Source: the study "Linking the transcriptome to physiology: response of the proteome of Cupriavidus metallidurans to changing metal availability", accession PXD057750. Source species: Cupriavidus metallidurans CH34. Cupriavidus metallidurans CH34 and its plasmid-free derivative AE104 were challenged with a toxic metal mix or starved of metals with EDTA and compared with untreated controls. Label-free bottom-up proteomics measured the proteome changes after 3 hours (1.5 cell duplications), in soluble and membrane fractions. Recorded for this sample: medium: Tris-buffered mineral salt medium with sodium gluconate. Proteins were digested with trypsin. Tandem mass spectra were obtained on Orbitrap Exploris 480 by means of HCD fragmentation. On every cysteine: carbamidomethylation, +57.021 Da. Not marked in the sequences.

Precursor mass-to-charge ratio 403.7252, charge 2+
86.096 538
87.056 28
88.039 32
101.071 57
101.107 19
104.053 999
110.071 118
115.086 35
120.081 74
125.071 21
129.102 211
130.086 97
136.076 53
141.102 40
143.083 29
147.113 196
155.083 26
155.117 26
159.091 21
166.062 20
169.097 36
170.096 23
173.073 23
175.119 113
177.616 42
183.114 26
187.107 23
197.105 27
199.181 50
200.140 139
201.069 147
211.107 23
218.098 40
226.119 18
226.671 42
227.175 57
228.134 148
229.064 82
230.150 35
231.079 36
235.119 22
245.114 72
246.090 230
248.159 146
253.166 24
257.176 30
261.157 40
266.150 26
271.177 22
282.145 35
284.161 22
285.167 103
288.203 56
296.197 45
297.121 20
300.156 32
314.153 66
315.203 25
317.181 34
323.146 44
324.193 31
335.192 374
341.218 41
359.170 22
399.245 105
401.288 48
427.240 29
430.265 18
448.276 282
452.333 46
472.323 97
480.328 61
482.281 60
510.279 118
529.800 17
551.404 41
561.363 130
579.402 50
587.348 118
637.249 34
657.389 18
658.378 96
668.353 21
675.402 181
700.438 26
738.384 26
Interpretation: MNIISTK
Confidence in the match: 0.99
Modified residues: none
Calculated mass: 805.4368 Da
Precursor mass error: -1.1 ppm
Intensity explained: 61%
Bonds covered: 6 of 6
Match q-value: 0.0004
Protein match: Glutamate and aspartate transporter subunit periplasmic-binding component of ABC superfamily (gltI, Q1LRE1)
Location: 176-182
Organism: Cupriavidus metallidurans
Observed mass: 805.436 Da
Specificity: one end was not made by the enzyme
Marked peaks:
* 104.053 = Imm-M
* 86.096 = Imm-L/I
* 335.192 = y3+
* 448.276 = y4+
* 246.090 = b2+
* 129.102 = y1-H2O+
* 147.113 = y1+
* 675.402 = y6+
* 228.134 = int NI
* 248.159 = y2+
* 200.140 = int NI-CO
* 561.363 = y5+
* 130.086 = y1-NH3+
* 658.378 = y6-NH3+
* 229.064 = b2-NH3+
* 227.175 = int II
* 199.181 = int II-CO
* 341.218 = int NII
* 218.098 = a2+
* 230.150 = y2-H2O+
* 317.181 = y3-H2O+
* 87.056 = Imm-N
* 359.170 = b3+
* 101.107 = Imm-K
* 430.265 = y4-H2O+
* 657.389 = y6-H2O+